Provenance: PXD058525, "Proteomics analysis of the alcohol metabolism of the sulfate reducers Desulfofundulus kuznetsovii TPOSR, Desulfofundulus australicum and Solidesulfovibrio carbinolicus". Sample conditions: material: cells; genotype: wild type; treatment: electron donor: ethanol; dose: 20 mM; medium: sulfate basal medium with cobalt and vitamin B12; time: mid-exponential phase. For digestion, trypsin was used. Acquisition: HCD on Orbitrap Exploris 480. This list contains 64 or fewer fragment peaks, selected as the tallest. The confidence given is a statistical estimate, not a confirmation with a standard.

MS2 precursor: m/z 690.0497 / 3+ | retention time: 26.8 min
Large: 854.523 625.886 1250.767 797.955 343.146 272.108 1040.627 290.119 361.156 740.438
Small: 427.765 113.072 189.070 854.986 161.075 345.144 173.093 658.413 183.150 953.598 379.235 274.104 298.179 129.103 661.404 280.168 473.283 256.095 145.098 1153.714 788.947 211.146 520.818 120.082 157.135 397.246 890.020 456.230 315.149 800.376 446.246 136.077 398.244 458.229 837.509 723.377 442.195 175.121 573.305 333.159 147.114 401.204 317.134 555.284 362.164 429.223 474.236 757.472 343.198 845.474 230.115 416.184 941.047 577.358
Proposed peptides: {"GMTAIDTGAPISVPVGKGALGR": "99%"}
Modifications: none
Chemical formula: C89H154N26O28S
Matched intensity: 84%
Backbone bonds with an ion: 14 of 21
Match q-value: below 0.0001
Measured neutral mass: 2067.127 Da
Residues whose order the peaks leave open: G1-M2, T7-G8, V15-K17, G18-G21
Peak annotations: [(175.121, "y1"), (473.283, "y5"), (757.472, "y8"), (379.235, "y8(2+)"), (854.523, "y9"), (427.765, "y9(2+)"), (953.598, "y10"), (1040.627, "y11"), (520.818, "y11(2+)"), (1153.714, "y12"), (577.358, "y12(2+)"), (1250.767, "y13"), (625.886, "y13(2+)"), (661.404, "y14(2+)"), (740.438, "y16(2+)"), (797.955, "y17(2+)"), (890.020, "y19(2+)"), (189.070, "b2"), (290.119, "b3"), (361.156, "b4"), (474.236, "b5"), (837.509, "y9-NH3"), (788.947, "y17-H2O(2+)"), (272.108, "b3-H2O"), (343.146, "b4-H2O"), (456.230, "b5-H2O"), (161.075, "a2"), (333.159, "a4"), (446.246, "a5"), (145.098, "internal-TA-CO"), (173.093, "internal-TA"), (183.150, "internal-PI-CO"), (211.146, "internal-PI"), (230.115, "internal-TGA"), (256.095, "internal-DTG-H2O"), (274.104, "internal-DTG"), (280.168, "internal-PIS-H2O"), (298.179, "internal-PIS"), (345.144, "internal-DTGA"), (397.246, "internal-PISV"), (401.204, "internal-TAID")]